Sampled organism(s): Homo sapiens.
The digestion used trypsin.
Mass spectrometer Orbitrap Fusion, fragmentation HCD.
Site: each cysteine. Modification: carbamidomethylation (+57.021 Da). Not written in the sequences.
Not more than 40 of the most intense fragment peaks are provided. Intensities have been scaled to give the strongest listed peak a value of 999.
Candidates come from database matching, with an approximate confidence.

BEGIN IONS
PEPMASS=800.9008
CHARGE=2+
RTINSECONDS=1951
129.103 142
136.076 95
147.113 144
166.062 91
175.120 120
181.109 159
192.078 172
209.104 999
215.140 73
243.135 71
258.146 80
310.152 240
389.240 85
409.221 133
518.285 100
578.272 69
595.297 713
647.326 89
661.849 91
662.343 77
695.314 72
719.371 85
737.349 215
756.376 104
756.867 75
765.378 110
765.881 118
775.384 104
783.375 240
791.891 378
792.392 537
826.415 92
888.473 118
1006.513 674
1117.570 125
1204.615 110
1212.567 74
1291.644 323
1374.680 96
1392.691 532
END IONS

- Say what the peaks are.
  147.113: y1 +K; 389.240: y3 +LE; 518.285: y4 +E; 647.326: y5 +E; 775.384: y6 +Q; 888.473: y7 +L; 1117.570: y9 +TQ; 1204.615: y10 +S; 1291.644: y11 +S; 1392.691: y12 +T; 765.378: y13²⁺ +H; 209.104: b2 +AH; 310.152: b3 +T; 826.415: b8; 1212.567: b11 +QEE; 129.103: y1-H2O; 258.146: y2-H2O; 1374.680: y12-H2O; 756.376: y13-H2O²⁺; 756.867: y13-NH3²⁺; 695.314: b7-H2O; 181.109: a2; 791.891: p-H2O²⁺; 792.392: p-NH3²⁺; 215.140: int EL-CO; 243.135: int EL; 765.881: y13²⁺ iso1

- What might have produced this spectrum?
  {"AHTSSTQLQEELEK": "99%"}